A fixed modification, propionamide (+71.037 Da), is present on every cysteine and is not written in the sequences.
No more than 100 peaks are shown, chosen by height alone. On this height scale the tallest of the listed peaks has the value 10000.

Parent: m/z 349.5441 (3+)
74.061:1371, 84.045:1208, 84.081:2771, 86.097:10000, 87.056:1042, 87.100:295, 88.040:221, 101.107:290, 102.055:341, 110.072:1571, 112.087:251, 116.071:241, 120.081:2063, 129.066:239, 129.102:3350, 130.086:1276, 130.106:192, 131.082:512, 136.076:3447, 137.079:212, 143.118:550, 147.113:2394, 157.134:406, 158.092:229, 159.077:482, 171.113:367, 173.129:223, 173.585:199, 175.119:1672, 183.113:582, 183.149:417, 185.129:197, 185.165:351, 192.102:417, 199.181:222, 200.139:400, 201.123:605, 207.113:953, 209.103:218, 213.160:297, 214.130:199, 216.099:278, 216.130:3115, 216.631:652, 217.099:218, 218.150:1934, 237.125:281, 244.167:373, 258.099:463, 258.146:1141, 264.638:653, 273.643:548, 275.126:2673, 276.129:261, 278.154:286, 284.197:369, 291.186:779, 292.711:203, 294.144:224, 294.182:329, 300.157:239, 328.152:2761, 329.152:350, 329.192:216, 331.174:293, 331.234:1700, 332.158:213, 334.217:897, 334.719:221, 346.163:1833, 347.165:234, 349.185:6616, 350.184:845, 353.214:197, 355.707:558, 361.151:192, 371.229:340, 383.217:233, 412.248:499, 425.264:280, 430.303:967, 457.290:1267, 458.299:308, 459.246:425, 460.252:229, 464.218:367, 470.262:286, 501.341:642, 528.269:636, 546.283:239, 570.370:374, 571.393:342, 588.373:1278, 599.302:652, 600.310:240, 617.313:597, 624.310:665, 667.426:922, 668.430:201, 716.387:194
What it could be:
1) HHAISAVLAK (confidence 99%)
Modified residues: none
Calculated mass: 1045.6033 Da
Precursor mass error: +6.9 ppm
Backbone bonds with an ion: 8 of 9
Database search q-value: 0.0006
Protein: Calmegin (CLGN, O14967)
Protein's organism: Homo sapiens
Observed mass: 1045.610 Da
Residues whose order the peaks leave open: none
Assigned peaks: 74.06 -> y1^2, 84.08 -> imm(K-NH3), 86.10 -> imm(L/I), 87.10 -> imm(L/I)+i, 101.11 -> imm(K), 110.07 -> imm(H), 129.10 -> y1-H2O, 130.09 -> y1-NH3, 130.11 -> y1-H2O+i, 131.08 -> internal SA-CO, 143.12 -> internal AV-CO, 147.11 -> y1, 157.13 -> internal AI-CO, 159.08 -> internal SA, 171.11 -> internal AV, 173.59 -> b3^2, 185.13 -> internal AI, 185.17 -> internal VL-CO, 200.14 -> y2-H2O, 201.12 -> y2-NH3, 209.10 -> internal HA, 213.16 -> internal VL, 218.15 -> y2, 258.15 -> internal SAV, 264.64 -> b5-H2O^2, 273.64 -> b5^2, 275.13 -> b2, 276.13 -> b2+i, 284.20 -> internal AVL, 300.16 -> b6-H2O^2, 328.15 -> b3-H2O, 329.15 -> b3-H2O+i, 331.23 -> y3, 346.16 -> b3, 347.17 -> b3+i, 371.23 -> internal ISAV, 430.30 -> y4, 459.25 -> b4, 460.25 -> b4+i, 501.34 -> y5, 528.27 -> b5-H2O, 546.28 -> b5, 588.37 -> y6, 599.30 -> b6-H2O, 600.31 -> b6-H2O+i, 617.31 -> b6, 716.39 -> b7

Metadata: Material from Homo sapiens was analysed. The study examines how H3.3K27M oncohistones drive CREB5/ID1 expression to sustain stem-like states in diffuse intrinsic pontine glioma cells, and how CREB5 cooperates with BRG1. Flag-tag immunoprecipitation coupled with mass spectrometry was used to identify interaction partners of a Flag-tagged bait, compared with an empty-vector control. The sample: material: anti-Flag immunoprecipitate from whole-cell lysate; extract: Flag affinity pull-down, SDS-PAGE gel bands. Digestion: trypsin. Fragmentation was carried out by HCD, with Q Exactive HF as the instrument.